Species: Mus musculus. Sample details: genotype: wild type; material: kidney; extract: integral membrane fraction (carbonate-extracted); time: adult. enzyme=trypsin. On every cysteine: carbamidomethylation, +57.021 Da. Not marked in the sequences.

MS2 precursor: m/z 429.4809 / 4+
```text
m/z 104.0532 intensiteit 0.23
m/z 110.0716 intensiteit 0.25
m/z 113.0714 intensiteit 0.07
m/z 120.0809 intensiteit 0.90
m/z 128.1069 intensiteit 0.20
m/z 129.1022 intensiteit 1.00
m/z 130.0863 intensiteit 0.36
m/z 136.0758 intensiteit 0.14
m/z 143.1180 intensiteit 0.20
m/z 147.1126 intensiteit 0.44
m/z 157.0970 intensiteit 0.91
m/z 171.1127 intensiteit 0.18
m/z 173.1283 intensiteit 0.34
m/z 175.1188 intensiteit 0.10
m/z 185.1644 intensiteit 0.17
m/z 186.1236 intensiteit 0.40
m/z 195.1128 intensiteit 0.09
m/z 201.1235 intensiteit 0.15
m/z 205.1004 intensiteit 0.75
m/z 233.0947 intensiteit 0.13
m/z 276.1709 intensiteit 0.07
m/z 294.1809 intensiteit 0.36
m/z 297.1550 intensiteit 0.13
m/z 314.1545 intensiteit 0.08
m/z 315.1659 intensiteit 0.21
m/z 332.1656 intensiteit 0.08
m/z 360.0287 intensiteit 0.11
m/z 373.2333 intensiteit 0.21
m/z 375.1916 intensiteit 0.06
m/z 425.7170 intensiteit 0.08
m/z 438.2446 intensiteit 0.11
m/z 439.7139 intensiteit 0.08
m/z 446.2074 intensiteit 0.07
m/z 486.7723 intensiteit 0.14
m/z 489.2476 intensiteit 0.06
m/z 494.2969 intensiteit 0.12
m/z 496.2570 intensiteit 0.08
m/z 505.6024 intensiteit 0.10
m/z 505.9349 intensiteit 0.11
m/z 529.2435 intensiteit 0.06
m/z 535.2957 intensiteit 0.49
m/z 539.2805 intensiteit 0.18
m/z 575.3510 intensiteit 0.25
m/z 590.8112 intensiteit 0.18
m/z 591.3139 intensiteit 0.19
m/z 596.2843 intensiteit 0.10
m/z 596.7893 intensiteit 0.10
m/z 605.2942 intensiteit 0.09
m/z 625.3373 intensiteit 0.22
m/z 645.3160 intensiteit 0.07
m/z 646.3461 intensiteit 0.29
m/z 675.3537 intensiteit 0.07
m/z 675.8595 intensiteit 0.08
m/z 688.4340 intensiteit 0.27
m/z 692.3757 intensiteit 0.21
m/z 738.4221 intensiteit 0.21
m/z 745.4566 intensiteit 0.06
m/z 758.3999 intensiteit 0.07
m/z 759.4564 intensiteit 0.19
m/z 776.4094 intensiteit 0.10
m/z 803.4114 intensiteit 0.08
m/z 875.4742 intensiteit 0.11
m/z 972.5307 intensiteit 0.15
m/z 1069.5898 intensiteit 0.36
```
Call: VTMGKEPPHLMSIFK 0.99
Modified residues: none | Molecular formula: C78H127N19O20S2 | Calculated monoisotopic mass: 1713.8946 Da | Mass error: -0.1 ppm | Matched intensity: 67% | Source protein: Villin-1 (Vil1, Q62468)
Marked peaks:
```text
m/z 104.0532 intensiteit 0.23 = immonium M
m/z 110.0716 intensiteit 0.25 = immonium H
m/z 113.0714 intensiteit 0.07 = ?
m/z 120.0809 intensiteit 0.90 = immonium F
m/z 128.1069 intensiteit 0.20 = ?
m/z 129.1022 intensiteit 1.00 = y1-H2O
m/z 130.0863 intensiteit 0.36 = y1-NH3
m/z 136.0758 intensiteit 0.14 = ?
m/z 143.1180 intensiteit 0.20 = ?
m/z 147.1126 intensiteit 0.44 = y1
m/z 157.0970 intensiteit 0.91 = ?
m/z 171.1127 intensiteit 0.18 = ?
m/z 173.1283 intensiteit 0.34 = a2
m/z 175.1188 intensiteit 0.10 = ?
m/z 185.1644 intensiteit 0.17 = ?
m/z 186.1236 intensiteit 0.40 = internal-GK
m/z 195.1128 intensiteit 0.09 = internal-PP
m/z 201.1235 intensiteit 0.15 = b2
m/z 205.1004 intensiteit 0.75 = internal-TM-CO
m/z 233.0947 intensiteit 0.13 = internal-TM
m/z 276.1709 intensiteit 0.07 = y2-H2O
m/z 294.1809 intensiteit 0.36 = y2
m/z 297.1550 intensiteit 0.13 = internal-GKE-H2O
m/z 314.1545 intensiteit 0.08 = b3-H2O
m/z 315.1659 intensiteit 0.21 = internal-GKE
m/z 332.1656 intensiteit 0.08 = b3
m/z 360.0287 intensiteit 0.11 = ?
m/z 373.2333 intensiteit 0.21 = ?
m/z 375.1916 intensiteit 0.06 = ?
m/z 425.7170 intensiteit 0.08 = ?
m/z 438.2446 intensiteit 0.11 = y7++
m/z 439.7139 intensiteit 0.08 = ?
m/z 446.2074 intensiteit 0.07 = internal-MGKE
m/z 486.7723 intensiteit 0.14 = y8++
m/z 489.2476 intensiteit 0.06 = b9++
m/z 494.2969 intensiteit 0.12 = y4
m/z 496.2570 intensiteit 0.08 = ?
m/z 505.6024 intensiteit 0.10 = y13+++
m/z 505.9349 intensiteit 0.11 = y13+++ M+1
m/z 529.2435 intensiteit 0.06 = ?
m/z 535.2957 intensiteit 0.49 = y9++
m/z 539.2805 intensiteit 0.18 = y14+++
m/z 575.3510 intensiteit 0.25 = ?
m/z 590.8112 intensiteit 0.18 = y10-H2O++
m/z 591.3139 intensiteit 0.19 = y10-H2O++ M+1
m/z 596.2843 intensiteit 0.10 = ?
m/z 596.7893 intensiteit 0.10 = ?
m/z 605.2942 intensiteit 0.09 = ?
m/z 625.3373 intensiteit 0.22 = y5
m/z 645.3160 intensiteit 0.07 = ?
m/z 646.3461 intensiteit 0.29 = ?
m/z 675.3537 intensiteit 0.07 = ?
m/z 675.8595 intensiteit 0.08 = ?
m/z 688.4340 intensiteit 0.27 = ?
m/z 692.3757 intensiteit 0.21 = y12++
m/z 738.4221 intensiteit 0.21 = y6
m/z 745.4566 intensiteit 0.06 = ?
m/z 758.3999 intensiteit 0.07 = ?
m/z 759.4564 intensiteit 0.19 = ?
m/z 776.4094 intensiteit 0.10 = ?
m/z 803.4114 intensiteit 0.08 = ?
m/z 875.4742 intensiteit 0.11 = y7
m/z 972.5307 intensiteit 0.15 = y8
m/z 1069.5898 intensiteit 0.36 = y9
```